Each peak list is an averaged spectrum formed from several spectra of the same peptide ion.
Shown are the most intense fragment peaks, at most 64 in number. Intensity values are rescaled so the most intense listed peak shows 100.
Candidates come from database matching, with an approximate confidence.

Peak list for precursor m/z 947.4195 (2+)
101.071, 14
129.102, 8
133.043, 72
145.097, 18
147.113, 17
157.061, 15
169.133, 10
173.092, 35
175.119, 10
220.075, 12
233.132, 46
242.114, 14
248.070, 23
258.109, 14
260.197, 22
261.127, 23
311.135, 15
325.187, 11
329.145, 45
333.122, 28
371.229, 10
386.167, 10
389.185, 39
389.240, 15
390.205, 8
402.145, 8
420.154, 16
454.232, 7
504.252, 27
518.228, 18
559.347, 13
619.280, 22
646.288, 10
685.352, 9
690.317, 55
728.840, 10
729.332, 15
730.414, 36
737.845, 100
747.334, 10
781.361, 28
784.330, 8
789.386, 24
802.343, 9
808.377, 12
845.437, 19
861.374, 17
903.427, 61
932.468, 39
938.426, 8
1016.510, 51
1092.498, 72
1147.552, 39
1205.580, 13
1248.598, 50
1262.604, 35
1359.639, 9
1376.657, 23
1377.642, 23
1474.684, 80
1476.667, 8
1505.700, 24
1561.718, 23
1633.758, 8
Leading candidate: TAC(cam)SPDGLC(cam)SDGNGLELK, high, 99%
Modified residues: carbamidomethylation on C3 and carbamidomethylation on C9
Formula: C75H124N22O31S2
Backbone bonds with an ion: 14 of 17
Matched peaks:
y1-H2O	129.102
imm C(cam)	133.043
a2	145.097
y1	147.113
b2	173.092
internal C(cam)S-CO	220.075
internal C(cam)S	248.070
y2	260.197
b3	333.122
y3-H2O	371.229
y3	389.240
b4-H2O	402.145
b4	420.154
y5	559.347
y14-H2O++	728.840
y14-NH3++	729.332
y7	730.414
y14++	737.845
y15++	781.361
b8-H2O	784.330
b8	802.343
y8	845.437
y16++	861.374
y9	932.468
y10	1092.498
y11	1205.580
y12	1262.604
y13	1377.642
y14	1474.684
y15	1561.718

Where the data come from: The biological material was derived from Escherichia coli. Fragmentation method: HCD.